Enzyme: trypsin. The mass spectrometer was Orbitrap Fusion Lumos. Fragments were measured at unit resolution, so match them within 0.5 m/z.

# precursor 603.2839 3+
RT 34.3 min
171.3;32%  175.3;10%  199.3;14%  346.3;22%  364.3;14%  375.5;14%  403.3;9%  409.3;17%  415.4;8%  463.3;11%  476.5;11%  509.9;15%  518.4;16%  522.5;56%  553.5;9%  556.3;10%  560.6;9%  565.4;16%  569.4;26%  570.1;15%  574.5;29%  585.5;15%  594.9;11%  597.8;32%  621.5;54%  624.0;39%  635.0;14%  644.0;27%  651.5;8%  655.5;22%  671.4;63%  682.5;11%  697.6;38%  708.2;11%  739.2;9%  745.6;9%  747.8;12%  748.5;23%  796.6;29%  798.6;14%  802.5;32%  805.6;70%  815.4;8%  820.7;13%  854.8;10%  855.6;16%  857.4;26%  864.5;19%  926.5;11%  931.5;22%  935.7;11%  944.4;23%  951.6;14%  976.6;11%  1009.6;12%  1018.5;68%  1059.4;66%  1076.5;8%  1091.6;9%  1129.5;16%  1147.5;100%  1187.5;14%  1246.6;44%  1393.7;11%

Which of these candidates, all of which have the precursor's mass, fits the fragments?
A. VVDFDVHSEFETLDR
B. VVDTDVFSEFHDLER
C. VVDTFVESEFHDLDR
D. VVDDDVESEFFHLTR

Choice C, VVDTFVESEFHDLDR. Counting the matched b and y ions gives 6 for A, 8 for B, 19 for C and 7 for D.

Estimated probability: 0.90
Peak assignments: y1 = 175.3; y3 = 403.3; y4 = 518.4; y5 = 655.5; y6 = 802.5; y7 = 931.5; y8 = 1018.5; y8(2+) = 509.9; y9 = 1147.5; y9(2+) = 574.5; y10 = 1246.6; y10(2+) = 624.0; y11 = 1393.7; y11(2+) = 697.6; y12(2+) = 747.8; y13(2+) = 805.6; y14(2+) = 854.8; b4 = 415.4; y9-18 = 1129.5; y9-18(2+) = 565.4; a2 = 171.3